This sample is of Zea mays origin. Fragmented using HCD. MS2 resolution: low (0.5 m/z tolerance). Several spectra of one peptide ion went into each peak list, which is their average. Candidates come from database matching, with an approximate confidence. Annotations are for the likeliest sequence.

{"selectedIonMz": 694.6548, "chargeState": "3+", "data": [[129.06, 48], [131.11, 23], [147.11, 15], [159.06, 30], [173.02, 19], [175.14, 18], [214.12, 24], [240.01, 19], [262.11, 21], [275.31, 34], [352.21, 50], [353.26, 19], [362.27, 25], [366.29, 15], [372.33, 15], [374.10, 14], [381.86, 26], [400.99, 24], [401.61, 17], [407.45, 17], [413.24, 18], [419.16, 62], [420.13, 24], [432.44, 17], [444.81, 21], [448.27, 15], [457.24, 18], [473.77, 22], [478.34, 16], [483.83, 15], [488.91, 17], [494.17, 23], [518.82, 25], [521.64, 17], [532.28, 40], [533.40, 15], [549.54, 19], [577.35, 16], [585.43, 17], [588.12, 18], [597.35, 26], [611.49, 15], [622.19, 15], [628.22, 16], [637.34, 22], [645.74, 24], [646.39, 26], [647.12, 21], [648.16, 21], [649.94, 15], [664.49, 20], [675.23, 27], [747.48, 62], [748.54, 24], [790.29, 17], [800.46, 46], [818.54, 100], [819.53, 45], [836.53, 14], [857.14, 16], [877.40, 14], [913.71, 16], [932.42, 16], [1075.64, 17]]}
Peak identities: 147.11 y1, 275.31 y3, 362.27 y4, 419.16 y5, 532.28 y6, 646.39 y7, 747.48 y8, 818.54 y9, 1075.64 y12, 129.06 y1-H2O, 800.46 y9-H2O, 366.29 b4-H3PO4, 483.83 b12-H3PO4 2+, 420.13 y5 13C, 533.40 y6 13C, 748.54 y8 13C, 819.53 y9 13C
Candidates, best first: {"S(+79.97)APQGSPGASSGSLATNIGSGAK": "tentative", "SAPQGS(+79.97)PGASSGSLATNIGSGAK": "doubtful"}